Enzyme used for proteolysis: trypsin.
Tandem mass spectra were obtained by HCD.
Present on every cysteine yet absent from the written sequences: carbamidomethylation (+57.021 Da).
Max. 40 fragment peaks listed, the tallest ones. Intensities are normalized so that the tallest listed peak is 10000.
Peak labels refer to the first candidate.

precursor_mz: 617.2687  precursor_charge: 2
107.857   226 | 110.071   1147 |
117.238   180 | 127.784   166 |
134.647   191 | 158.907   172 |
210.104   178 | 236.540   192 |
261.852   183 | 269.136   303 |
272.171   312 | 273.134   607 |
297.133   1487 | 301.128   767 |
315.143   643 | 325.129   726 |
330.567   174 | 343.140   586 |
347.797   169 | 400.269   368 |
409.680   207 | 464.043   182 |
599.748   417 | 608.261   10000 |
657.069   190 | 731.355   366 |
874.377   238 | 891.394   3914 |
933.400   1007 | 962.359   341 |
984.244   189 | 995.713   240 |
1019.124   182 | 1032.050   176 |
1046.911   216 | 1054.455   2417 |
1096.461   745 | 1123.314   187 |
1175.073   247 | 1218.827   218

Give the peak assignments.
[(110.071, "imm. H"), (272.171, "y2"), (315.143, "a2"), (325.129, "b2-H2O"), (343.140, "b2"), (400.269, "y3"), (608.261, "prec-H2O^2"), (731.355, "y6"), (874.377, "y7-NH3"), (891.394, "y7"), (962.359, "b7"), (1054.455, "y8")]

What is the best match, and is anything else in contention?
(ac)-HYCDSEKPR
Posterior probability: 98%

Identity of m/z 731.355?
It is y6 at m/z 731.355: the last 6 residues (DSEKPR), charge 1+.